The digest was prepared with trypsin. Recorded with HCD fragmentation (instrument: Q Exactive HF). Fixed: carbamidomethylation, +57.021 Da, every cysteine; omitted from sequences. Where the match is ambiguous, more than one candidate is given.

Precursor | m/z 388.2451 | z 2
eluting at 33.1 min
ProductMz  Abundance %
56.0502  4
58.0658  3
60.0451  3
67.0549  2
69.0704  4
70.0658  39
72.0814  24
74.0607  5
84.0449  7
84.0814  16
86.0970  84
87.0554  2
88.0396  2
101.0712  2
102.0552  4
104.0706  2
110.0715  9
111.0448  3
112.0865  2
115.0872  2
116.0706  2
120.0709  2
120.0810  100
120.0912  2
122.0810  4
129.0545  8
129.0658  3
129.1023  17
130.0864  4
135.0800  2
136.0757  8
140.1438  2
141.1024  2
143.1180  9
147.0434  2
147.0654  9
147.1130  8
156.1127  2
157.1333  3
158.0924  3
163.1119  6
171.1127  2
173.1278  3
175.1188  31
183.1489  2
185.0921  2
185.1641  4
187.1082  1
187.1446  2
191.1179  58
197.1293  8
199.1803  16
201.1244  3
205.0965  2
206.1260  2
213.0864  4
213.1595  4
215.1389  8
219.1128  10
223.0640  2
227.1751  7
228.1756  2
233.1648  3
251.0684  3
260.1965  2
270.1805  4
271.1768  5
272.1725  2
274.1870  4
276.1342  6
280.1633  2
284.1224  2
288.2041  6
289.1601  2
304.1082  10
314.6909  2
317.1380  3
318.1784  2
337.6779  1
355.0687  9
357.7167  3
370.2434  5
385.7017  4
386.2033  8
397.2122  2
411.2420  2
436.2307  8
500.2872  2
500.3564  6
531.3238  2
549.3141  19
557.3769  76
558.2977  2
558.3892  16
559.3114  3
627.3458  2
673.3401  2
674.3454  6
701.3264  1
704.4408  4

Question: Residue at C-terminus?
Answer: R, arginine.

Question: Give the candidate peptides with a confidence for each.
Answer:
* AFGIVLR: highly likely, 90%

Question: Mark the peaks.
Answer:
175.12  y1 +R
288.20  y2 +L
500.36  y4 +IV
557.38  y5 +G
704.44  y6 +F
219.11  b2 +AF
276.13  b3 +G
158.09  y1-NH3
271.18  y2-NH3
370.24  y3-NH3
191.12  a2
143.12  GI-CO internal
171.11  GI internal
185.16  IV-CO internal
205.10  FG internal
213.16  IV internal
270.18  GIV internal
318.18  FGI internal
72.08  V immonium
86.10  L/I immonium
112.09  R-NH3 immonium
120.08  F immonium

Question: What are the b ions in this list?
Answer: b2 and b3.

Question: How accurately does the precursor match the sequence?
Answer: Calculated m/z 388.2449 implies an error of +0.6 ppm.

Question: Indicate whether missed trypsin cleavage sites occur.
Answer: Missed cleavages: none.

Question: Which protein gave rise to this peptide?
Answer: Actin-related protein 2/3 complex subunit 5 (pdam_00010674, A0A3M6T758, Pocillopora damicornis), residues 29 to 35; it is shared, with other genes numbering 1.